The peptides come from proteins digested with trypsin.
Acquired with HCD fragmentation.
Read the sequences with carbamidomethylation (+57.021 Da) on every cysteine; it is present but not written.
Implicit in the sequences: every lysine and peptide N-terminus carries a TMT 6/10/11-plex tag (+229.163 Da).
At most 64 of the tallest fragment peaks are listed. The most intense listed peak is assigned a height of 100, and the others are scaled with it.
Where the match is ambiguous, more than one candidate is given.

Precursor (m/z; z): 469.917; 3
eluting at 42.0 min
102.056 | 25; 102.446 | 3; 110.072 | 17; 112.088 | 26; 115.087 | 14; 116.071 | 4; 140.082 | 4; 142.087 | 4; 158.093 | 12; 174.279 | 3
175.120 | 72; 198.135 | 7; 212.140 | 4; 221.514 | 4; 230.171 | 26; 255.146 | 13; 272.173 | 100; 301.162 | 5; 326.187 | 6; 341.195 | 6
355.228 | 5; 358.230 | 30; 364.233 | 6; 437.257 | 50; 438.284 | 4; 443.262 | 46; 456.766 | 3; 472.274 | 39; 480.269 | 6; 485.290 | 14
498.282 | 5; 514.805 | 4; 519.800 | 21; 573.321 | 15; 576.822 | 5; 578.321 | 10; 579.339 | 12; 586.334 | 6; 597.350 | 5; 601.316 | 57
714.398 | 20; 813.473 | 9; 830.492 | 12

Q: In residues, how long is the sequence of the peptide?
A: Residues: 9.

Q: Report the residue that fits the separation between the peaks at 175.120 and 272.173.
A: The gap amounts to 97.053; the matching residue is proline (P) at residue mass 97.053.

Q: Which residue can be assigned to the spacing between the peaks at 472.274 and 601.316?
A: The difference is 129.042, which corresponds to glutamate (E), residue mass 129.043.

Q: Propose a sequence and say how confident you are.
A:
- QNEIVRS[Phospho]PR, firm, 99%

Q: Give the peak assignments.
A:
272.173 → y2
175.120 → y1
601.316 → b3
437.257 → parent-H3PO4 3+
472.274 → b2
358.230 → b1
230.171 → whole tag
112.088 → immonium R-NH3
102.056 → immonium E
519.800 → b7-H3PO4 2+
714.398 → b4
573.321 → a3
485.290 → b6 2+
255.146 → y2-NH3
158.093 → y1-NH3
813.473 → b5
341.195 → y3-H3PO4
355.228 → y6-H3PO4 2+

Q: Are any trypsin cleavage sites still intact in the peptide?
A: 1, C-terminal to R6.

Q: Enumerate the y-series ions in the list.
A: y1 and y2.

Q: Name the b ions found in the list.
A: b1, b2, b3, b4, b5 and b6.